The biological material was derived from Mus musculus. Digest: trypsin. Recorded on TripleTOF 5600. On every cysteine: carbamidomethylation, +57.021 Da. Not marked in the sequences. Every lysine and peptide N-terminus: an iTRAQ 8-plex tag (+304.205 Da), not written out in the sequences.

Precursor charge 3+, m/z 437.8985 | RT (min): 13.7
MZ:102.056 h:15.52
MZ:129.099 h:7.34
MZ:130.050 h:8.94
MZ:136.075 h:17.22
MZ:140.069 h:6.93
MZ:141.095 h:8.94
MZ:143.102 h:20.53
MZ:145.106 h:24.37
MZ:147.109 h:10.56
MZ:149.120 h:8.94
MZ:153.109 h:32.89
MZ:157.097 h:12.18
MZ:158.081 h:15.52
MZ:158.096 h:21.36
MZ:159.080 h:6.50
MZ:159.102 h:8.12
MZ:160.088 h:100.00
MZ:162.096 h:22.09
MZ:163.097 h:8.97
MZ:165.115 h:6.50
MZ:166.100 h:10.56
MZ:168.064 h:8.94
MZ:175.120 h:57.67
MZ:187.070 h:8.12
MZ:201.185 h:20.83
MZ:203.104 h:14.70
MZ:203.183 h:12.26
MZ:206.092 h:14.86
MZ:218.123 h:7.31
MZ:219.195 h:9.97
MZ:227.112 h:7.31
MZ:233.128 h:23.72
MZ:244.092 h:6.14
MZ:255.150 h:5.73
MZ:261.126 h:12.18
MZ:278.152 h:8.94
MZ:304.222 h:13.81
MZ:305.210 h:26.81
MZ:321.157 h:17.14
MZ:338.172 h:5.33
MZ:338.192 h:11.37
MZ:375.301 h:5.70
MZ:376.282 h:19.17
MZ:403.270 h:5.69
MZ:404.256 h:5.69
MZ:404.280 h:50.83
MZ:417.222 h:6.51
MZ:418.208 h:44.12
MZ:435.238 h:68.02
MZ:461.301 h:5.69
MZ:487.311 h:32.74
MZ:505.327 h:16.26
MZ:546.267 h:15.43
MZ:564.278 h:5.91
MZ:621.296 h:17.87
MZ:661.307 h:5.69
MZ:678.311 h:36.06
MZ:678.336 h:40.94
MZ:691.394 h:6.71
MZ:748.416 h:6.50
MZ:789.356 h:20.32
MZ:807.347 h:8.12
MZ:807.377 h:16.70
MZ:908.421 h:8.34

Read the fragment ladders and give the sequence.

With m/z 437.8985 and charge 3+, the precursor has a neutral mass of 1310.674 Da.

For the y series, read from the C-terminus and start from water plus a proton (19.018):
y1 175.120: +156.102 = R
y3 435.238: +260.118 = a gap that may be L/I + M(+15.99), or P + Y (this step gives no order)
y4 564.278: +129.040 = E
y5 621.296: +57.018 = G
y6 678.311: +57.015 = G
y8 908.421: +230.110 = a gap that may be E + T, or M + V (this step gives no order)
From the last y ion to the intact peptide (MH+): 403.26 = V with the terminal +304.21

Stepping through the b ions from the N-terminus, beginning from a proton (1.007):
b1 404.280: +403.273 = V with the terminal +304.21
b2 505.327: +101.047 = T
b(n) 691.394: +186.067 = a gap that may be W, or A + D, or E + G (this step gives no order)
b(n) 748.416: +57.022 = G

b 505.327 plus y 678.311 differs from the neutral mass plus two protons by 129.05 = E

Sequence with mass gaps: VTEGGE[gap 260.118]R.

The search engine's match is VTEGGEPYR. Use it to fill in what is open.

- PY: calculated 260.116, observed 260.118
Its calculated mass is 1310.677 Da, and the precursor gives 1310.674.

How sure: 99%
What each peak is: y1 (175.120), y3 (435.238), y3(2+) (218.123), y4 (564.278), y5 (621.296), y6 (678.311), y7 (807.377), y8 (908.421), b1 (404.280), b2 (505.327), b4 (691.394), b5 (748.416), y2-NH3 (321.157), y3-NH3 (418.208), y4-H2O (546.267), y6-NH3 (661.307), y7-H2O (789.356), b2-H2O (487.311), a1 (376.282), int. EG (187.070), int. PY-CO (233.128), int. EGG (244.092), int. PY (261.126), immonium E (102.056), immonium Y (136.075)